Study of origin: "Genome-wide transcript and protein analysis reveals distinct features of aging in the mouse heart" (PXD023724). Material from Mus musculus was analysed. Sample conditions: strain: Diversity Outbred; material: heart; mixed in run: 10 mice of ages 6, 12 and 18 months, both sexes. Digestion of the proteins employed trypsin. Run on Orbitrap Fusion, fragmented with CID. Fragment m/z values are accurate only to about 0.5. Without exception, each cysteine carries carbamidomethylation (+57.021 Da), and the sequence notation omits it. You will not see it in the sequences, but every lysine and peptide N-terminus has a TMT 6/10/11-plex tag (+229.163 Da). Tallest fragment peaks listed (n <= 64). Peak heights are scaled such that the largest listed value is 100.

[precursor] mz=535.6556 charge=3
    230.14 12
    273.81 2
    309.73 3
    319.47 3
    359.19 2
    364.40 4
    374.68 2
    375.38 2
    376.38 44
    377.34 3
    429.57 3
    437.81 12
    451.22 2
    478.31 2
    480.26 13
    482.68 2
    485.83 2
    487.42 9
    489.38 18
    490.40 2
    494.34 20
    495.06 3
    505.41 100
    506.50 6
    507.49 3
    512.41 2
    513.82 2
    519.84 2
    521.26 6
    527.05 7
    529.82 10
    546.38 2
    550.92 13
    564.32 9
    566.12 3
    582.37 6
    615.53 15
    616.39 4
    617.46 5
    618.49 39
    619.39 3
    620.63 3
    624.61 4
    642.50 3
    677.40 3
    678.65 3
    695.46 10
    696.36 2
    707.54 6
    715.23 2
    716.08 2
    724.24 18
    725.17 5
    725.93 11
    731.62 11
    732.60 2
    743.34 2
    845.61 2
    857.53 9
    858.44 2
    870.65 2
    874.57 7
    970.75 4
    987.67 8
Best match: RCLTNLIEK
Estimated probability: 99%
Mods: only the fixed ones
Elemental formula: C64[13C]8H127N17[15N]2O19S
Intensity explained: 62%
Backbone bonds with an ion: 6 of 8
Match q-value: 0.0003
Neutral mass: 1603.945 Da
Residues the ladder does not order: R1-C2, L3-T4
Fragment annotation:
273.81: b2^2
376.38: y1
377.34: y1 13C
437.81: b5^2
487.42: y2-H2O
494.34: b6^2
505.41: y2
506.50: y2 13C
529.82: p-H2O^3
546.38: b2
550.92: b7^2
615.53: b8^2
618.49: y3
619.39: y3 13C
642.50: b3-NH3
731.62: y4
732.60: y4 13C
845.61: y5
857.53: b5-NH3
858.44: b5-NH3 13C
874.57: b5
987.67: b6